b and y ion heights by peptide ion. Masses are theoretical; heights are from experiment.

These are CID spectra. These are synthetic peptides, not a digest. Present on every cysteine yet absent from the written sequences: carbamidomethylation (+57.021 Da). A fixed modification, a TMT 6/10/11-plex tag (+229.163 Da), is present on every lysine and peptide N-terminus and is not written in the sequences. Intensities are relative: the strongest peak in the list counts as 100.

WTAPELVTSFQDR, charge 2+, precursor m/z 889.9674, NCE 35
290.146 2 y2
416.250 31 b1
418.204 2 y3
517.297 41 b2
547.777 3 y9++
565.273 3 y4
588.334 44 b3
652.305 8 y5
685.387 2 b4
753.353 14 y6
814.430 27 b5
852.421 12 y7
927.514 16 b6
965.505 17 y8
1026.582 23 b7
1094.548 4 y9
1127.630 12 b8
1191.600 100 y10
1214.662 3 b9
1262.638 37 y11
1361.730 2 b10
1363.685 53 y12
1489.789 2 b11
1604.816 28 b12

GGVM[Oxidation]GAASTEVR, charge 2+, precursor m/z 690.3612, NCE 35
274.187 100 y2
287.192 6 b1
331.677 2 y6++
344.213 11 b2
367.196 1 y7++
403.230 5 y3
443.282 21 b3
469.224 1 y9++
504.278 8 y4
518.758 2 y10++
547.269 2 y11++
590.317 12 b4
591.310 14 y5
647.338 14 b5
662.347 32 y6
718.376 14 b6
733.384 5 y7
789.413 18 b7
790.405 26 y8
876.445 11 b8
937.441 13 y9
977.492 6 b9
1036.509 5 y10
1093.531 5 y11
1106.535 79 b10
1205.603 26 b11

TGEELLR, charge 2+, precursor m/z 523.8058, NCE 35
175.119 29 y1
288.203 3 y2
331.218 6 b1
388.239 4 b2
401.287 48 y3
517.282 28 b3
530.330 26 y4
646.325 89 b4
659.372 3 y5
716.394 22 y6
759.409 100 b5
872.493 63 b6

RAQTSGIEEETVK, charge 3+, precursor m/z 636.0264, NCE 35
188.642 2 y1++
229.158 1 b2++
343.711 1 b4++
376.276 44 y1
386.271 2 b1
387.227 2 b5++
415.738 7 b6++
417.742 3 y5++
457.308 1 b2
472.280 16 b7++
475.344 30 y2
536.801 39 b8++
576.392 31 y3
585.367 8 b3
601.322 31 b9++
610.832 2 y9++
665.844 42 b10++
686.415 2 b4
705.434 18 y4
716.367 100 b11++
725.385 1 y11++
765.902 11 b12++
773.447 3 b5
830.468 7 b6
834.477 17 y5
943.552 8 b7
963.520 6 y6
1072.595 5 b8
1076.604 1 y7
1133.625 3 y8
1201.637 2 b9
1330.680 1 b10
1431.728 2 b11

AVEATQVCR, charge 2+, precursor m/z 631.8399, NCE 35
301.207 70 b1
335.150 5 y2
400.276 48 b2
432.206 1 y7++
434.218 12 y3
529.318 100 b3
562.277 5 y4
600.355 62 b4
663.324 25 y5
701.403 30 b5
734.361 96 y6
829.462 73 b6
863.404 71 y7
928.530 66 b7
962.472 79 y8
1088.561 51 b8

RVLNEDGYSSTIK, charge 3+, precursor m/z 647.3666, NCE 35
356.737 4 b4++
376.276 42 y1
386.271 1 b1
421.258 15 b5++
478.772 100 b6++
485.340 1 b2
489.360 34 y2
507.283 22 b7++
588.814 43 b8++
590.407 26 y3
598.424 4 b3
614.817 20 y9++
632.330 37 b9++
675.846 18 b10++
677.440 29 y4
712.467 9 b4
726.370 20 b11++
728.380 2 y11++
764.472 33 y5
782.912 8 b12++
841.509 2 b5
927.535 3 y6
956.536 6 b6
984.556 39 y7
1013.558 7 b7
1099.583 3 y8
1176.621 5 b8
1263.653 1 b9